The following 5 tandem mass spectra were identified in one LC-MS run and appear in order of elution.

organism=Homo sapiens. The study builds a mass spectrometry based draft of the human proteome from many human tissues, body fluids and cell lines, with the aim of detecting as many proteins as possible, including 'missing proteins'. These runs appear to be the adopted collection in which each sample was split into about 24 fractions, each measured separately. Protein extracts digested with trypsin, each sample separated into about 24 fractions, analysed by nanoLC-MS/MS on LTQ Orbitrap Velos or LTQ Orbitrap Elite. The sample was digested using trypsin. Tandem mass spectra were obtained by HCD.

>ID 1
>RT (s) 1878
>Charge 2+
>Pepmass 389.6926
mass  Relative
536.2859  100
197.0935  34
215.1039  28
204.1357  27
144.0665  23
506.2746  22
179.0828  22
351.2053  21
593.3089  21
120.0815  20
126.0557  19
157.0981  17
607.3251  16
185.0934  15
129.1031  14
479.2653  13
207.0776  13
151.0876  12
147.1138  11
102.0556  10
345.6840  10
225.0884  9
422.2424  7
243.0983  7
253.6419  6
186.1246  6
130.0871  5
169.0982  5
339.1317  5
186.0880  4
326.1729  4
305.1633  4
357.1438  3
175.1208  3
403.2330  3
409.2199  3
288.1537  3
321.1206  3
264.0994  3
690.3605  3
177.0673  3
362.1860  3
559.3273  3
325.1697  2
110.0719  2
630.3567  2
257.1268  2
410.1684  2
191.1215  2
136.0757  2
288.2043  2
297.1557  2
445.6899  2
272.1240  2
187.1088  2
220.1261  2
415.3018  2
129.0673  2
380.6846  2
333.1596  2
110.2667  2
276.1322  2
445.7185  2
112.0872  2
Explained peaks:
- 536.29: y6
- 215.10: a2
- 204.14: y2
- 144.07: a1
- 351.21: y3
- 120.08: imm. F
- 607.33: y7
- 129.10: y1-H2O
- 479.27: y5
- 147.11: y1
- 102.06: imm. E
- 225.09: b2-H2O
- 422.24: y4
- 243.10: b2
- 186.12: y2-H2O
- 130.09: y1-NH3
- 339.13: b4-H2O
- 186.09: AGG internal
- 357.14: b4
- 257.13: AGGA internal
- 410.17: b5-H2O
- 272.12: a3
- 187.11: y2-NH3
- 129.07: AG internal
- 380.68: p-H2O^2
- 333.16: GGAF internal
Candidate: [+42.0106]-EAGGAFGK (confidence 0.99)
Chemical formula: C34H51N9O12 | Precursor error: +6.3 ppm | Species: Homo sapiens | Residues whose order the peaks leave open: none

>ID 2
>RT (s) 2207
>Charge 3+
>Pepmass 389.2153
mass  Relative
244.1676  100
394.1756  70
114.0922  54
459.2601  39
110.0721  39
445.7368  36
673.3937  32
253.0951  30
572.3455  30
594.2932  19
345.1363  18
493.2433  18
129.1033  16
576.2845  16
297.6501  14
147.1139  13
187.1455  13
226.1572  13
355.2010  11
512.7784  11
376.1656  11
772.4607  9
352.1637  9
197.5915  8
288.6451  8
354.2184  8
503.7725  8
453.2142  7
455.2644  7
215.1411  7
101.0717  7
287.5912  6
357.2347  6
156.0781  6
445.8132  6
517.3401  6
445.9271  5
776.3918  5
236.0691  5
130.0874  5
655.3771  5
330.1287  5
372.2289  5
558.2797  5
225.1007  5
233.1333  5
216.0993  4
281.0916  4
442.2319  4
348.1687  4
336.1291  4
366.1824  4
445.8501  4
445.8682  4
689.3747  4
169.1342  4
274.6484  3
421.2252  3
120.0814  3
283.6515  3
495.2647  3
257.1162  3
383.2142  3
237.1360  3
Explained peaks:
- 244.17: y2
- 459.26: y4
- 110.07: imm. H
- 673.39: y6
- 572.35: y5
- 129.10: y1-H2O
- 576.28: b5-H2O
- 297.65: b5^2
- 147.11: y1
- 187.15: TL-CO internal
- 226.16: y2-H2O
- 355.20: y3-NH3
- 772.46: y7
- 288.65: b5-H2O^2
- 354.22: y3-H2O
- 503.77: y9-NH3^2
- 455.26: y8^2
- 215.14: TL internal
- 101.07: imm. Q
- 130.09: y1-NH3
- 655.38: y6-H2O
- 372.23: y3
- 216.10: SQ internal
- 442.23: y4-NH3
- 689.37: b6-H2O
- 383.21: p-H2O^3
- 237.14: HV internal
Candidate: [+43.0058]-VNHVTLSQPK (confidence 0.99)
Chemical formula: C50H84N16O16 | Precursor error: -0.9 ppm | Species: Homo sapiens | Residues whose order the peaks leave open: V1-N2

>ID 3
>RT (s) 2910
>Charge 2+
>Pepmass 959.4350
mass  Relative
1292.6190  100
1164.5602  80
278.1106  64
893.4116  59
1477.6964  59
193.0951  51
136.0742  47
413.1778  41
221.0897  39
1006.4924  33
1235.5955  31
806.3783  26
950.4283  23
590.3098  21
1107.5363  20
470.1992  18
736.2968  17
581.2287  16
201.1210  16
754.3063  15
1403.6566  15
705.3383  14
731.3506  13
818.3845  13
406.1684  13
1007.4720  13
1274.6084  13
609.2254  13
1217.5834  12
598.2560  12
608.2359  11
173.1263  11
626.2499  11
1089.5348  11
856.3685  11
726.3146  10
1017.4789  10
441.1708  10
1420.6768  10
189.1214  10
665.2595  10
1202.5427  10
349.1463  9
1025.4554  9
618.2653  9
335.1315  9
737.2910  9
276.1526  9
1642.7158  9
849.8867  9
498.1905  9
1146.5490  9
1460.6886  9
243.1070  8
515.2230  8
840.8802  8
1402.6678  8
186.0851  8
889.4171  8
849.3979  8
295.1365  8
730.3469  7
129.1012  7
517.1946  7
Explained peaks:
- 1292.62: y12
- 1164.56: y10
- 278.11: b3
- 893.41: y7
- 1477.70: y14
- 193.10: a2
- 136.07: imm. Y
- 221.09: b2
- 1006.49: y8
- 1235.60: y11
- 950.43: p-H2O^2
- 1107.54: y9
- 736.30: b8-H2O
- 754.31: b8
- 1403.66: y13-NH3
- 1007.47: b11-H2O
- 1274.61: y12-H2O
- 609.23: b6-NH3
- 1217.58: y11-H2O
- 608.24: b6-H2O
- 626.25: b6
- 1089.53: y9-H2O
- 441.17: b4
- 1420.68: y13
- 665.26: b7-H2O
- 1025.46: b11
- 737.29: b8-NH3
- 498.19: b5
- 1146.55: y10-H2O
- 1460.69: y14-NH3
- 840.88: y16-NH3^2
- 1402.67: y13-H2O
- 849.40: y16^2
- 730.35: y14-H2O^2
Candidate: GYGYGQGAGTLNM[+15.9949]DRGER (confidence 0.99)
Chemical formula: C78H120N26O29S | Precursor error: +6.2 ppm | Species: Homo sapiens | Residues whose order the peaks leave open: G1-Y2, N12-R18

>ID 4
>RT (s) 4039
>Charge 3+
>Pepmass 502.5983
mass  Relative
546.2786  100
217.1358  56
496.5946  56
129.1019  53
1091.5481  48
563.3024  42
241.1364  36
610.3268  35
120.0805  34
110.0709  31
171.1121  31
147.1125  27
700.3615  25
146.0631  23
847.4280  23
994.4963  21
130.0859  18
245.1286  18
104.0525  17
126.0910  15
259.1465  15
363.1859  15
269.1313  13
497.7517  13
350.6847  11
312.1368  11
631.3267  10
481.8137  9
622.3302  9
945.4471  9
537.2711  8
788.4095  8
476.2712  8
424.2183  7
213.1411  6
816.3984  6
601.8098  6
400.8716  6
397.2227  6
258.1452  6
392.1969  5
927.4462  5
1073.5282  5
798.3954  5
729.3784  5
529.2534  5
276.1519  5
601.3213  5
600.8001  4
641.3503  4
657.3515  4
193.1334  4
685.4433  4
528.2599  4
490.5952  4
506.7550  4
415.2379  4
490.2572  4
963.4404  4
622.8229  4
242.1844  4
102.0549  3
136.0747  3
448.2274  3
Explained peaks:
- 546.28: y9^2
- 496.59: p-H2O^3
- 129.10: y1-H2O
- 1091.55: y9
- 563.30: y5
- 610.33: y10^2
- 120.08: imm. F
- 110.07: imm. H
- 147.11: y1
- 700.36: y6
- 146.06: a1
- 847.43: y7
- 994.50: y8
- 130.09: y1-NH3
- 245.13: PF internal
- 104.05: imm. M
- 259.15: a2
- 363.19: y3
- 269.13: b2-H2O
- 497.75: y8^2
- 350.68: y6^2
- 537.27: y9-H2O^2
- 788.41: b6-H2O
- 476.27: y4
- 424.22: y7^2
- 601.81: y10-NH3^2
- 397.22: b3-H2O
- 258.15: y2-H2O
- 392.20: PFF internal
- 529.25: PFFH internal
- 276.15: y2
- 601.32: y10-H2O^2
- 641.35: b5-H2O
- 506.76: b8-H2O^2
- 415.24: b3
- 242.18: IK internal
- 102.05: imm. E
Candidate: [+42.0106]-MIKPFFHSLSEK (confidence 0.99)
Chemical formula: C71H108N16O18S | Precursor error: -1.2 ppm | Species: Homo sapiens | Residues whose order the peaks leave open: M1-I2

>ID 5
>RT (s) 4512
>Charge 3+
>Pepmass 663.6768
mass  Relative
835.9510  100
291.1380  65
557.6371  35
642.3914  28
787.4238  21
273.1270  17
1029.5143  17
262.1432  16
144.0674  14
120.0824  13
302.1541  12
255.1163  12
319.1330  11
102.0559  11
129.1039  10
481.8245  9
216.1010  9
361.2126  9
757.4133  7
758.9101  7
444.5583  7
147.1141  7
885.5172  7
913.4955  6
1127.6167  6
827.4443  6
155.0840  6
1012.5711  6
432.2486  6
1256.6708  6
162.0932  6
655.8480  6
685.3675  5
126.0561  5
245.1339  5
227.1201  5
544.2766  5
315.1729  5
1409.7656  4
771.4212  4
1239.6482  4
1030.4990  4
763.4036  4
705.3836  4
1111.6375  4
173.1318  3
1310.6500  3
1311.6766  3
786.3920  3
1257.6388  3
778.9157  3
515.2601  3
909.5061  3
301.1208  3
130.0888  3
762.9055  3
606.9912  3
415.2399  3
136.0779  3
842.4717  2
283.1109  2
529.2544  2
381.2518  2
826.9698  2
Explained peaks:
- 835.95: y15^2
- 291.14: a2
- 557.64: y15^3
- 642.39: y6
- 787.42: y14^2
- 262.14: y2
- 144.07: a1
- 120.08: imm. F
- 302.15: FPG internal
- 319.13: b2
- 102.06: imm. E
- 129.10: y1-H2O
- 361.21: y3
- 757.41: y7
- 758.91: y13^2
- 147.11: y1
- 885.52: y8
- 1127.62: y10
- 827.44: y15-NH3^2
- 155.08: PG internal
- 432.25: y4
- 1256.67: y11
- 685.37: y12^2
- 1239.65: y11-NH3
- 778.92: y14-NH3^2
- 301.12: b2-H2O
- 130.09: y1-NH3
- 415.24: PGFL internal
- 381.25: PLAV internal
Candidate: [+42.0106]-EFPGFLENQKDPLAVDK (confidence 0.99)
Chemical formula: C91H137N21O29 | Precursor error: +9.8 ppm | Species: Homo sapiens | Residues whose order the peaks leave open: E1-F2, N8-Q9, P12-L13